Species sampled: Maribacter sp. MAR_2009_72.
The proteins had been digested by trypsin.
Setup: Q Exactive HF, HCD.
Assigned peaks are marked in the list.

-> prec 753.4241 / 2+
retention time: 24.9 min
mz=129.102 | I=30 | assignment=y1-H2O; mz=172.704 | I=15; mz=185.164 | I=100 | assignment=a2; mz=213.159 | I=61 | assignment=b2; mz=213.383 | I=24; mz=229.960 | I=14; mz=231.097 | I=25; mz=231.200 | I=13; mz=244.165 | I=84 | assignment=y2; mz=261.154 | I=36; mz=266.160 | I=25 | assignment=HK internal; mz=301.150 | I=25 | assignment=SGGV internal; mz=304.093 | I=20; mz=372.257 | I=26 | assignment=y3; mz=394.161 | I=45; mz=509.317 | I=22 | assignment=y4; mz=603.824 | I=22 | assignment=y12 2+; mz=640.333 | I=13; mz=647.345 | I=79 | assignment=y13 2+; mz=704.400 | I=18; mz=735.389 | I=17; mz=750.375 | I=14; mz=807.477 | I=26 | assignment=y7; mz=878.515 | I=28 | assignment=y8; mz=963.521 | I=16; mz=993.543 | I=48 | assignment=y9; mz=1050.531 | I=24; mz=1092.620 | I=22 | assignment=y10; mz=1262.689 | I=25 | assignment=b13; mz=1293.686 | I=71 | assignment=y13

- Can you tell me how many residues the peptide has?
  Number of residues: 15.

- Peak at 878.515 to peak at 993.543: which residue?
  Difference 115.028, in line with aspartate (D) (residue mass 115.027).

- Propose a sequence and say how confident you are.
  {"VLSGGVDANALHKPK": "99%"}

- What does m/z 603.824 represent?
  The identity of the m/z 603.824 peak is y12 2+: the last 12 residues (GGVDANALHKPK), charge 2+.

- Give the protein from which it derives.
  Transcription termination factor Rho (rho, A0A1H4P2J7, Maribacter dokdonensis), residues 410 to 424; number of other genes with the same peptide: 1.

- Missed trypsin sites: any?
  Missed cleavages: none.